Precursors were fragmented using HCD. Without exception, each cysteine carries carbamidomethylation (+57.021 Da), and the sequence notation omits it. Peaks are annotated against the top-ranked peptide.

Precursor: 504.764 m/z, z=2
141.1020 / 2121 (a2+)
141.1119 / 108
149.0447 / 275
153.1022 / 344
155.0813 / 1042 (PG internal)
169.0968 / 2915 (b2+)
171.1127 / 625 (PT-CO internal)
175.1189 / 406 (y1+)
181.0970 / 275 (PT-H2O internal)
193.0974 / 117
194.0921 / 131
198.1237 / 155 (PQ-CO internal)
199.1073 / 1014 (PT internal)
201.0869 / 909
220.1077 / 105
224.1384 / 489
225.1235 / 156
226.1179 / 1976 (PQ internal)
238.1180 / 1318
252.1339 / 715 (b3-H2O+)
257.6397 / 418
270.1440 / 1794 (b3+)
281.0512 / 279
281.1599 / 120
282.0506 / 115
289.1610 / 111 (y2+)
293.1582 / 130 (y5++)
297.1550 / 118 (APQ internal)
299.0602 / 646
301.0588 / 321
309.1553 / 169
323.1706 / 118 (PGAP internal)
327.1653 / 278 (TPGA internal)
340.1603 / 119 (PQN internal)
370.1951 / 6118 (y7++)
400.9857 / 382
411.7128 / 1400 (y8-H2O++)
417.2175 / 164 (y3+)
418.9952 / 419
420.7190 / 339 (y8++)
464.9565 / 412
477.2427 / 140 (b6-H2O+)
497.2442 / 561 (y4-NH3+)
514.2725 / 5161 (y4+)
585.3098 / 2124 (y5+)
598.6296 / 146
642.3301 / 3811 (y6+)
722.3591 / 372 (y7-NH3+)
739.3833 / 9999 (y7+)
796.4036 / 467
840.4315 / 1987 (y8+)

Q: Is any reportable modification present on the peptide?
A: No.

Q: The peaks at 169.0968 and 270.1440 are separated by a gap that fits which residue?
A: Delta = 101.0472; match: threonine (T) (residue mass 101.0477).

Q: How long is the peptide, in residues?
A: Residues: 10.

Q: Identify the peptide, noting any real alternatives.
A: APTPGAPQNR, probability 99%

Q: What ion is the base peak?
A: At m/z 739.3833 the ion is y7+, which denotes the last 7 residues (PGAPQNR), charge 1+.

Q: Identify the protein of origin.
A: Splicing factor YJU2 (YJU2, Q9BW85), residues 283 to 292.

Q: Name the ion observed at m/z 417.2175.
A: Ion: y3+. m/z: 417.2175. Corresponds to the last 3 residues (QNR), charge 1+.

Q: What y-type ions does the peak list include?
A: y1, y2, y3, y4, y5, y6, y7 and y8.